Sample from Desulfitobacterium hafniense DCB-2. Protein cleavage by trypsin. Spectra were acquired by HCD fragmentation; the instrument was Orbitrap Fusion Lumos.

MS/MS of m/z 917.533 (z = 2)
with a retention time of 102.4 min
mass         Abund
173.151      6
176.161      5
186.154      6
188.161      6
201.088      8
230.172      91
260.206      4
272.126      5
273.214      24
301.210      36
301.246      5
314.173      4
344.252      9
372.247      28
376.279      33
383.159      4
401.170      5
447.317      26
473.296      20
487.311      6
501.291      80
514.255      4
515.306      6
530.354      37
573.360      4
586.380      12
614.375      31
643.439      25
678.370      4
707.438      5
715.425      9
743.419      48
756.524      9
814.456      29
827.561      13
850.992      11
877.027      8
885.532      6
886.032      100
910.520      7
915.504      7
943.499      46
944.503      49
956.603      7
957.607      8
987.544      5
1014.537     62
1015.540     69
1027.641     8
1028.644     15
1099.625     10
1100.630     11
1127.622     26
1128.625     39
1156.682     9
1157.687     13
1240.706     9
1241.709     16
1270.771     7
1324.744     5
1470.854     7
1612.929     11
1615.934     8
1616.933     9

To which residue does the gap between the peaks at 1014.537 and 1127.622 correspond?
Subtraction gives 113.085, which matches the residue mass of leucine or isoleucine (L/I) (113.084).

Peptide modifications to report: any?
Yes. The peptide carries the following: a TMT 6/10/11-plex tag on the N-terminus, oxidation on M11 and a TMT 6/10/11-plex tag on K13.

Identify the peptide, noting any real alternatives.
1. [TMT6plex]-AAEIEAEAILM[Oxidation]AK[TMT6plex] (near certain)

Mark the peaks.
376.28 [y1], 447.32 [y2], 707.44 [y4], 301.21 [b1], 372.25 [b2], 501.29 [b3], 614.38 [b4], 743.42 [b5], 814.46 [b6], 943.50 [b7], 1014.54 [b8], 1127.62 [b9], 1240.71 [b10], 530.35 [y3-CH4SO], 643.44 [y4-CH4SO], 756.52 [y5-CH4SO], 827.56 [y6-CH4SO], 956.60 [y7-CH4SO], 1027.64 [y8-CH4SO], 1156.68 [y9-CH4SO], 273.21 [a1], 344.25 [a2], 473.30 [a3], 586.38 [a4], 715.43 [a5], 915.50 [a7], 1099.63 [a9], 885.53 [parent-CH4SO^2+], 201.09 [int AE], 272.13 [int AEA], 314.17 [int AEI], 401.17 [int EAEA], 230.17 [tag ion], 944.50 [b7 13C], 1015.54 [b8 13C], 1100.63 [a9 13C], 1157.69 [y9-CH4SO 13C]

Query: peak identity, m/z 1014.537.
The ion at m/z 1014.537 is b8, corresponding to the first 8 residues (AAEIEAEA), charge 1+.

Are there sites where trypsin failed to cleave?
No missed sites.

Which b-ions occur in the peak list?
b1, b2, b3, b4, b5, b6, b7, b8, b9 and b10.